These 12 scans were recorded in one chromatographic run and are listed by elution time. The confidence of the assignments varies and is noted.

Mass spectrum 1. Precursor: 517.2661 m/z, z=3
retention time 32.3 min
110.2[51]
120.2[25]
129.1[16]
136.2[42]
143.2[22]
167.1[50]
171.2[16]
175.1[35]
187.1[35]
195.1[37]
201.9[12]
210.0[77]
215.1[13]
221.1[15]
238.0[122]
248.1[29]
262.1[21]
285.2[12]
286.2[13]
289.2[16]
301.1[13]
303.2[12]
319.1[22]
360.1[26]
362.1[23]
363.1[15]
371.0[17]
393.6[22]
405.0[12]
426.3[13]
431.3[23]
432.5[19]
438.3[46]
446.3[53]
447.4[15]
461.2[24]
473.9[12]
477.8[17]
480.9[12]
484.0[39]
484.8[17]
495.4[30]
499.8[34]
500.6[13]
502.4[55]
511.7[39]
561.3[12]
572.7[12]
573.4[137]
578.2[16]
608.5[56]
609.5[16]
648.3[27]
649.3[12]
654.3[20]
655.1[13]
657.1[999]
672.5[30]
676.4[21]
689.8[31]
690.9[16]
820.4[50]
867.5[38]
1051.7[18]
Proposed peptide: [+43.0058]-GHPAAQLRDDALSR
Est. probability: 0.80
Could also be: none found
What each peak is: 110.2 imm. H; 175.1 y1; 210.0 a2; 238.0 b2; 262.1 y2; 446.3 y4; 447.4 y4 isotope; 495.4 b9^2+; 608.5 y11^2+; 657.1 y12^2+; 676.4 y6

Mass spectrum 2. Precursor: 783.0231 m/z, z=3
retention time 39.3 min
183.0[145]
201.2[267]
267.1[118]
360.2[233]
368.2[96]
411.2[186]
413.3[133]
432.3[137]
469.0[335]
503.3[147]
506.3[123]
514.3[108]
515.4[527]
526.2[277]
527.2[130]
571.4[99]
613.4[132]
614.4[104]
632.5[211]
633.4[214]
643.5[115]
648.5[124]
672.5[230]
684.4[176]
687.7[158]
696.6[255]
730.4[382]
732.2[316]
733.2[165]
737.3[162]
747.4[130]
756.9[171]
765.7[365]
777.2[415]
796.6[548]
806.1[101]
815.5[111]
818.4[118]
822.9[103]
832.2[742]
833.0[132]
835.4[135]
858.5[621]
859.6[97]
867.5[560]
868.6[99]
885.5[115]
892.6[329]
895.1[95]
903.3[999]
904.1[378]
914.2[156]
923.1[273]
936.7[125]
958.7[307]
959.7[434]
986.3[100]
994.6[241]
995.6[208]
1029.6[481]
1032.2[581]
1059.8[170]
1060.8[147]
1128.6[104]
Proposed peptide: [+27.9949]-KQFAESVGENTVHGSDSADNAR
Est. probability: 0.75
Could also be: none found
What each peak is: 360.2 y3; 432.3 b3; 503.3 b4; 515.4 y10^2+; 632.5 b5; 633.4 y6; 672.5 y13^2+; 737.3 y14^2+; 765.7 y15^2+; 777.2 precursor-H2O^3+; 818.4 b7 or y8-NH3; 835.4 y8; 892.6 y9; 923.1 y18^2+; 958.7 y19^2+; 994.6 b19^2+; 1029.6 y10; 1032.2 y20^2+; 1128.6 y11

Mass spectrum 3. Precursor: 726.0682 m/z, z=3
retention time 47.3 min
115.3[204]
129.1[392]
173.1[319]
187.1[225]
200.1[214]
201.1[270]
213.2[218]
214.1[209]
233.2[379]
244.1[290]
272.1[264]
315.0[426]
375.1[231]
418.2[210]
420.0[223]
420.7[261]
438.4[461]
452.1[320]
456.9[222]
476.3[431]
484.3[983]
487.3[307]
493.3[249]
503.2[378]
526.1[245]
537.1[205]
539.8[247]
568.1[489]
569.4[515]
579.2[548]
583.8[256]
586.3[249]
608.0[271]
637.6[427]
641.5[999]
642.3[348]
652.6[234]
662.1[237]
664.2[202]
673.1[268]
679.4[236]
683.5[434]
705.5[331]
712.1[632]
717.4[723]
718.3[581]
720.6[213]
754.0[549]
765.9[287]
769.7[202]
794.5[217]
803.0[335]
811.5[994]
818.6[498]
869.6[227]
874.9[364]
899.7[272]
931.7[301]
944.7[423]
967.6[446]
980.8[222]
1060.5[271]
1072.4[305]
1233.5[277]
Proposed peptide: [+43.0058]-EAALKNPQSGVAPYKPLPPR
Est. probability: 0.90
Could also be: none found
What each peak is: 173.1 b1; 244.1 b2; 272.1 y2; 315.0 b3; 484.3 y8^2+; 503.2 y14^3+; 569.4 y10^2+; 579.2 y5; 583.8 y16^3+; 641.5 y12^2+; 705.5 y13^2+; 754.0 y14^2+; 874.9 y16^2+; 931.7 y17^2+; 967.6 y8

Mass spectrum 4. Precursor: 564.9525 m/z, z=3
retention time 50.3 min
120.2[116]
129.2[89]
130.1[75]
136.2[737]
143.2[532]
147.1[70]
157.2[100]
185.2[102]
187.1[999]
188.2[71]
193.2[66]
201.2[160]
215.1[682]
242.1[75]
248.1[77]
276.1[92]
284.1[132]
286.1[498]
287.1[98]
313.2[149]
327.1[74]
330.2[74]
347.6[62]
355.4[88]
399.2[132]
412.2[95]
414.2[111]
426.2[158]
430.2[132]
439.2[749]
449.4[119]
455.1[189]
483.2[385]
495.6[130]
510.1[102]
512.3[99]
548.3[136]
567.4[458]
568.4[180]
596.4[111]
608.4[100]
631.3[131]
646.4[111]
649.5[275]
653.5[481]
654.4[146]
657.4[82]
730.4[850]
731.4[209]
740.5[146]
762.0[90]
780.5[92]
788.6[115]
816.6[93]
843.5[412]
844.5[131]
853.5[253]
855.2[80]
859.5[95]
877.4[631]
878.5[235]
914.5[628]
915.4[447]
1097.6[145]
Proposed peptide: [+57.0215]-IPSGAIGYPMTYTHK
Est. probability: 0.75
Could also be: none found
What each peak is: 129.2 y1-H2O; 136.2 imm. Y; 143.2 a1; 147.1 y1; 193.2 y3^2+; 242.1 b5^2+; 284.1 y2; 347.6 y8^3+; 355.4 b3; 412.2 b4; 439.2 y7^2+; 483.2 b5; 548.3 y4; 596.4 b6; 631.3 y5-H2O; 649.5 y5; 653.5 b7; 654.4 b7 isotope; 762.0 y14^2+; 780.5 y6; 816.6 b8; 877.4 y7; 878.5 y7 isotope; 1097.6 y9

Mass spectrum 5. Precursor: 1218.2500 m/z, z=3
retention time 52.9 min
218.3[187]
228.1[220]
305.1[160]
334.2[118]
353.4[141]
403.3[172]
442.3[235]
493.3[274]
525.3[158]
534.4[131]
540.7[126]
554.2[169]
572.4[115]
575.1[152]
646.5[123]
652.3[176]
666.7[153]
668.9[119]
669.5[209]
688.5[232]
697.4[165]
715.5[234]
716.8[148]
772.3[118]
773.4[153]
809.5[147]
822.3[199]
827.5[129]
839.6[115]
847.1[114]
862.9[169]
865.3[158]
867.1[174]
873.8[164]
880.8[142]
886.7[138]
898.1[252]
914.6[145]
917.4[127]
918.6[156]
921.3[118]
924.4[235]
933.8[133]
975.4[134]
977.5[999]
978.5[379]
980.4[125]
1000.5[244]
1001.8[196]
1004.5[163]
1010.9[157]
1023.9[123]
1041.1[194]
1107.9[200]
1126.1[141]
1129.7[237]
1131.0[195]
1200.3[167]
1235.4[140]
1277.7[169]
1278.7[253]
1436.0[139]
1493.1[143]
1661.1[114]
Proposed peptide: unidentified

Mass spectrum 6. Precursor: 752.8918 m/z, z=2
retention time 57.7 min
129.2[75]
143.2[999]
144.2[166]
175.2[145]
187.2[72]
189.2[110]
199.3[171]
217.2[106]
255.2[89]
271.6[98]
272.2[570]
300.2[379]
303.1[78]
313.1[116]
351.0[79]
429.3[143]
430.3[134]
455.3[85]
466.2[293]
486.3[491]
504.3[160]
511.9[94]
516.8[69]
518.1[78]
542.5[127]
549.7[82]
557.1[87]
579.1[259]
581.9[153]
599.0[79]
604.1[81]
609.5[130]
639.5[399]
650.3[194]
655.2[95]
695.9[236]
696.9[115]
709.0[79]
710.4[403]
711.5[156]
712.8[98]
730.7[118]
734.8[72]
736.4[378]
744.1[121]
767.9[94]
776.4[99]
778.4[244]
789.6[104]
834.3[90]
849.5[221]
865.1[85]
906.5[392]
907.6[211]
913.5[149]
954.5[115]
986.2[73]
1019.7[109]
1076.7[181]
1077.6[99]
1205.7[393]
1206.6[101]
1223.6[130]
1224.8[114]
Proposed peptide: [+57.0215]-IEEGLGAQALYAGR
Est. probability: 0.70
Could also be: none found
What each peak is: 143.2 a1; 175.2 y1; 272.2 a2; 300.2 b2; 303.1 y3; 429.3 b3; 466.2 y4; 486.3 b4; 650.3 y6; 744.1 precursor-H2O^2+; 778.4 y7; 849.5 y8; 906.5 y9; 907.6 y9 isotope; 1019.7 y10; 1076.7 y11; 1077.6 y11 isotope; 1205.7 y12; 1206.6 y12 isotope

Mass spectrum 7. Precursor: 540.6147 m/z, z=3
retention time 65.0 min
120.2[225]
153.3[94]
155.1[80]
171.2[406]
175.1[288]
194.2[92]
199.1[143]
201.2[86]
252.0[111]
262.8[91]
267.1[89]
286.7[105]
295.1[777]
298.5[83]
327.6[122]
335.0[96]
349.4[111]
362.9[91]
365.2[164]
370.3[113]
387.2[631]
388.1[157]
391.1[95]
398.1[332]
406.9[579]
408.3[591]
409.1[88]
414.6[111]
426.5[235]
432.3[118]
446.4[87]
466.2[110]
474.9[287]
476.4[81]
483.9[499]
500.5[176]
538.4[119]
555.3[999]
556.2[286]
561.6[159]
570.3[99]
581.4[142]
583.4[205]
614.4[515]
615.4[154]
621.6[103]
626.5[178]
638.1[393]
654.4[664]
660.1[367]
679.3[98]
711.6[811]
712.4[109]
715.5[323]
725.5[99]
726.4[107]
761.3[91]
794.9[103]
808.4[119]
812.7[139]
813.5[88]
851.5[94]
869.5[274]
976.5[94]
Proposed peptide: [+43.0058]-NHLFVPGPTNIPDR
Est. probability: 0.75
Could also be: none found
What each peak is: 120.2 imm. F; 175.1 y1; 194.2 y3^2+; 267.1 a2; 295.1 b2; 370.3 y3-NH3; 387.2 y3; 388.1 y3 isotope; 406.9 y7^2+; 408.3 b3; 409.1 b3 isotope; 483.9 y9^2+; 500.5 y4; 555.3 b4; 556.2 b4 isotope; 614.4 y5; 615.4 y5 isotope; 654.4 b5; 715.5 y6; 808.4 b7; 869.5 y8

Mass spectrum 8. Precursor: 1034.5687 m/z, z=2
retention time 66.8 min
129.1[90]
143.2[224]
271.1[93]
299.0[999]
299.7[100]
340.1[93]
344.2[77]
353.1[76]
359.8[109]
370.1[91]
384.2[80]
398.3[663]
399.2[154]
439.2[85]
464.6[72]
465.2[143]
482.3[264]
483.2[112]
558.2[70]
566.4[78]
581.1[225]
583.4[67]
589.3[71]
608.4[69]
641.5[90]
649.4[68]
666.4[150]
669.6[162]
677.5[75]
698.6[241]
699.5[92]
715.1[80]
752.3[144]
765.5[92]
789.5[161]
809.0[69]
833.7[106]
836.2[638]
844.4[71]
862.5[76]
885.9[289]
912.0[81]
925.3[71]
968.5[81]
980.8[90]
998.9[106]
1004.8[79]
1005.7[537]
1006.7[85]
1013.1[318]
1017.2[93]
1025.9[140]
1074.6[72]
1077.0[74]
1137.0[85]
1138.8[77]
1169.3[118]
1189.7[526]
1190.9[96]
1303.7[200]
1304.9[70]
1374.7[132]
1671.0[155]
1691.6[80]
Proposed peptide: [+57.0215]-LQVPAGAANPSPPIGPALGQR
Est. probability: 0.70
Could also be: none found
What each peak is: 143.2 a1; 271.1 a2; 299.0 b2; 370.1 a3; 398.3 b3; 399.2 b3 isotope; 566.4 b5; 641.5 y6; 666.4 a7; 677.5 b7-NH3; 698.6 y7; 699.5 y7 isotope; 752.3 y16^2+; 765.5 b8; 836.2 y18^2+; 862.5 b9-NH3; 885.9 y19^2+; 1005.7 y10; 1006.7 y10 isotope; 1025.9 precursor-H2O^2+; 1074.6 y11-H2O; 1189.7 y12; 1190.9 y12 isotope; 1303.7 y13; 1304.9 y13 isotope; 1374.7 y14; 1671.0 y18

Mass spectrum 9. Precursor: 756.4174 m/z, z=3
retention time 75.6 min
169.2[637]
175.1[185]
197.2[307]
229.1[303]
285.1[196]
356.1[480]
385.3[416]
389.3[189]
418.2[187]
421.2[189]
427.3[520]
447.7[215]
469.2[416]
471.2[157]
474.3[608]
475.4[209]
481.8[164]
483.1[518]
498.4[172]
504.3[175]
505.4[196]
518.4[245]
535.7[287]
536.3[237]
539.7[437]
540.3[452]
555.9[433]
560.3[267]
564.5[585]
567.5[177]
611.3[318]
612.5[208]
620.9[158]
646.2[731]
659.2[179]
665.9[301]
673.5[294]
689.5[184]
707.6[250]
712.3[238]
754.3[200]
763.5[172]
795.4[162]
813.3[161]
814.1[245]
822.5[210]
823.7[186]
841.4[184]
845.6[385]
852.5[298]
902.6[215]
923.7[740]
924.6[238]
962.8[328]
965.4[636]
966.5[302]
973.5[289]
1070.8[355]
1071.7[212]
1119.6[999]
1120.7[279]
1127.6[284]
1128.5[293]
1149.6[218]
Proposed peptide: GK[+43.0058]VTEIVAVSIGPQQAQETLR
Est. probability: 0.40
Could also be: [+43.0058]-GKVTEIVAVSIGPQQAQETLR [0.40]
These differ only in where the modification sits.
What each peak is (first sequence): 175.1 y1; 229.1 b2; 389.3 y3; 421.2 b8^2+; 505.4 b10-H2O^2+; 518.4 y4; 540.3 b5-H2O; 564.5 y10^2+; 620.9 y11^2+; 646.2 y5; 712.3 b14^2+; 841.4 b8; 845.6 y7; 973.5 y8; 1070.8 y9; 1071.7 y9 isotope; 1127.6 y10

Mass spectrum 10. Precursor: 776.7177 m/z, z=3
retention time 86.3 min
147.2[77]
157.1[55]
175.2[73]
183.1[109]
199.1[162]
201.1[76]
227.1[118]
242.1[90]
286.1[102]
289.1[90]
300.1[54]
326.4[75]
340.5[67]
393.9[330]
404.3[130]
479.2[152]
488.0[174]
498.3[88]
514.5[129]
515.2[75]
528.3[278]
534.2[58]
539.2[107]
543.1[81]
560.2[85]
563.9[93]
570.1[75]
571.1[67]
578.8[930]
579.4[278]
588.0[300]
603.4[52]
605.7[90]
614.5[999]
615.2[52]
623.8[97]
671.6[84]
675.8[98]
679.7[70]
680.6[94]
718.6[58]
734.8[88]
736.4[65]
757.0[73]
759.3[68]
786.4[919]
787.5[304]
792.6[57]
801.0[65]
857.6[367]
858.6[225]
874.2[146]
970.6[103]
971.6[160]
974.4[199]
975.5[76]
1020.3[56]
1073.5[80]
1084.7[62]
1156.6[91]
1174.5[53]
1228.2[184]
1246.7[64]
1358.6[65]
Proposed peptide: [+57.0215]-SPEWNSDTVTAILAPEGVDAAK
Est. probability: 0.50
Could also be: none found
What each peak is: 147.2 y1; 201.1 y2-NH3; 242.1 b2; 289.1 y3; 393.9 y8^2+; 404.3 y4; 488.0 b8^2+; 539.2 b4-H2O; 588.0 b10^2+; 614.5 b11-H2O^2+; 623.8 b11^2+; 736.4 b13^2+; 786.4 y8; 787.5 y8 isotope; 857.6 y9; 858.6 y9 isotope; 970.6 y10; 974.4 b8; 975.5 b8 isotope; 1073.5 b9; 1156.6 b10-H2O; 1174.5 b10; 1358.6 b12

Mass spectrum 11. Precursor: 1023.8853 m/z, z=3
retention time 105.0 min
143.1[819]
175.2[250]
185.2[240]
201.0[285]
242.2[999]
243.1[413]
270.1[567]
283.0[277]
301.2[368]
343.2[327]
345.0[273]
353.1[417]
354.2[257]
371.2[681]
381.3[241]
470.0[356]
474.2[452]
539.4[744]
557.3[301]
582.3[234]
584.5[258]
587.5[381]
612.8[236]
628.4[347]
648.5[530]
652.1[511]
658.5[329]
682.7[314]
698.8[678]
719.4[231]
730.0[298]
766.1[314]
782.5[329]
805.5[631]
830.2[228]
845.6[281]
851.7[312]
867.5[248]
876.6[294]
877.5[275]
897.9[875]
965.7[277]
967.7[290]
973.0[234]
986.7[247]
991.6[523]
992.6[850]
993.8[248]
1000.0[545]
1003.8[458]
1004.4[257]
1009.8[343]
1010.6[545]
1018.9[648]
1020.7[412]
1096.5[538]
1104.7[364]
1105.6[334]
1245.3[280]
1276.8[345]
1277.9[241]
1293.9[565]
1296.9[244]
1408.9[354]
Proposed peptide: [+57.0215]-LVTWAPTRLEAIDAQATALDAFAIEGIR
Est. probability: 0.75
Could also be: none found
What each peak is: 143.1 a1; 175.2 y1; 242.2 a2; 343.2 a3; 345.0 y3; 371.2 b3; 474.2 y4; 557.3 b4; 587.5 y5; 612.8 b10^2+; 628.4 b5; 648.5 b11^2+; 658.5 y6; 805.5 y7; 876.6 y8; 897.9 b16^2+; 991.6 y9; 1104.7 y10; 1276.8 y12; 1277.9 y12 isotope; 1408.9 b12

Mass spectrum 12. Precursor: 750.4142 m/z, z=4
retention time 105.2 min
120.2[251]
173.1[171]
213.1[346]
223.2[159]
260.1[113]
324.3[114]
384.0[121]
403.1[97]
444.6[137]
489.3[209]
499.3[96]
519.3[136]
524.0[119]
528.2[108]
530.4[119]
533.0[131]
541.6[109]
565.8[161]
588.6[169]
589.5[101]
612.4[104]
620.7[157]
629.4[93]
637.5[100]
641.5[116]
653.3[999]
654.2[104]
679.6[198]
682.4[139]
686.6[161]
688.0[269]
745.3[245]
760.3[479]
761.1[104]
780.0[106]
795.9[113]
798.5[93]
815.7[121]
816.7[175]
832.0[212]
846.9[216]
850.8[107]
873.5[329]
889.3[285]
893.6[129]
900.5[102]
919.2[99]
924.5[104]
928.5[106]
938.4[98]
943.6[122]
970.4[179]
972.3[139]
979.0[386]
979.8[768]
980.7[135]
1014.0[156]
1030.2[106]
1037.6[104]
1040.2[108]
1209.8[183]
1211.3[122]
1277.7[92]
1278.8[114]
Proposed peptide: [+43.0058]-ALGGIKDMGGVPDLLFVIDTNKEQLAIK
Est. probability: 0.20
Could also be: ALGGIK[+43.0058]DMGGVPDLLFVIDTNKEQLAIK [0.15]
These differ only in where the modification sits.
What each peak is (first sequence): 120.2 imm. F; 260.1 y2; 324.3 b4-H2O; 653.3 y17^3+; 686.6 y12^2+ or y18^3+; 760.3 y13^2+; 816.7 y14^2+; 943.6 y8; 979.0 y17^2+

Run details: The biological material was derived from Methylorubrum extorquens PA1. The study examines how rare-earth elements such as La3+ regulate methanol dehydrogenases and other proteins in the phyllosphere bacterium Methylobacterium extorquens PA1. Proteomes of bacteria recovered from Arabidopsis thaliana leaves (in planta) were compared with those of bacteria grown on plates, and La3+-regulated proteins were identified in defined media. Sample details: strain: PA1; material: bacterial cells. The enzyme used for digestion was trypsin. Setup: Orbitrap Fusion, HCD. Fragment masses are of low resolution, good to about 0.5 m/z.